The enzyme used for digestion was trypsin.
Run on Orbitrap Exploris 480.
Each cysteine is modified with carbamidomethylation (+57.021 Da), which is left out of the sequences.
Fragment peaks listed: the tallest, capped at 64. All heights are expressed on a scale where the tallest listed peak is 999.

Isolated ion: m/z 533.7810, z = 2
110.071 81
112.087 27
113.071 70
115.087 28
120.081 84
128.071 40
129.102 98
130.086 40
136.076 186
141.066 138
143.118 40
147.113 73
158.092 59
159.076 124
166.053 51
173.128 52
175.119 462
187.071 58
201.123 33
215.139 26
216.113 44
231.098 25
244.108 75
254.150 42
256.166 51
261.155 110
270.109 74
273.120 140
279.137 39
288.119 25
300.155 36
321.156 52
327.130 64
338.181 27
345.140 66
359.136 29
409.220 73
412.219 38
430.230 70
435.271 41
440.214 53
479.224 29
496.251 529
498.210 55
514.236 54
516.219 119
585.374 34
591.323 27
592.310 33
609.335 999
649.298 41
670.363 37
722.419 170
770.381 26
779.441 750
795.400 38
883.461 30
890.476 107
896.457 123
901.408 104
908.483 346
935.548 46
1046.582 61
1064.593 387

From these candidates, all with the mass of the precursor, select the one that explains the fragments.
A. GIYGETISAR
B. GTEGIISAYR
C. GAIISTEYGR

Option B.

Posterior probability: 99%
What each peak is: 112.087 -> R-NH3 immonium | 136.076 -> Y immonium | 141.066 -> b2-H2O | 158.092 -> y1-NH3 | 159.076 -> b2 | 173.128 -> internal IS-CO | 175.119 -> y1 | 187.071 -> internal EG | 201.123 -> internal IS | 231.098 -> internal TE | 270.109 -> b3-H2O | 288.119 -> b3 | 300.155 -> internal EGI | 321.156 -> y2-NH3 | 327.130 -> b4-H2O | 338.181 -> y2 | 345.140 -> b4 | 409.220 -> y3 | 440.214 -> b5-H2O | 479.224 -> y4-NH3 | 496.251 -> y4 | 591.323 -> y5-H2O | 592.310 -> y5-NH3 | 609.335 -> y5 | 722.419 -> y6 | 779.441 -> y7 | 890.476 -> y8-H2O | 908.483 -> y8